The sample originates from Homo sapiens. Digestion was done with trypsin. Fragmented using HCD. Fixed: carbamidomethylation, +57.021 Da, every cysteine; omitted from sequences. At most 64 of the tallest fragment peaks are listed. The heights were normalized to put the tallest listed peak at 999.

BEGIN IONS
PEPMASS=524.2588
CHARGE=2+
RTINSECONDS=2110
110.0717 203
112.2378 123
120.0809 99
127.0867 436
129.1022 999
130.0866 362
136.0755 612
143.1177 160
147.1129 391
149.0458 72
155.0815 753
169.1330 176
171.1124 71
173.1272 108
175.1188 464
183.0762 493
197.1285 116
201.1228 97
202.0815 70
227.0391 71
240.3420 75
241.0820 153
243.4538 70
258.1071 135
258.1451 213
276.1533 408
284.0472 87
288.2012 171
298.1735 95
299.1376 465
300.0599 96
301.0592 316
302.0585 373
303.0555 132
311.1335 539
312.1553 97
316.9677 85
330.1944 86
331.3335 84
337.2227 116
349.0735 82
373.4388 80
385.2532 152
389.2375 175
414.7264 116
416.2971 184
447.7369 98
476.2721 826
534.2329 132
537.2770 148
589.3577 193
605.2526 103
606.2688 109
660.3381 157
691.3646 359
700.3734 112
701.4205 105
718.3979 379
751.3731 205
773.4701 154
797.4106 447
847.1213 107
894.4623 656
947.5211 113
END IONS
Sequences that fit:
#1 EAQELSLEK selected as M+1 - 45%
#2 EAQ[+0.9840]ELSLEK - 45%
The extra dalton could be deamidation or an isotope peak.
Source protein: TraB domain-containing protein (TRABD, Q9H4I3)
Location: 125-133
Organism: Homo sapiens
Precursor neutral mass: 1046.503 Da (M+1 peak)
Fragment ions under the best match: 147.1129: y1, 276.1533: y2, 389.2375: y3, 476.2721: y4, 589.3577: y5, 718.3979: y6, 129.1022: y1-H2O, 130.0866: y1-NH3, 258.1451: y2-H2O, 414.7264: y7-H2O++, 183.0762: b2-H2O, 311.1335: b3-H2O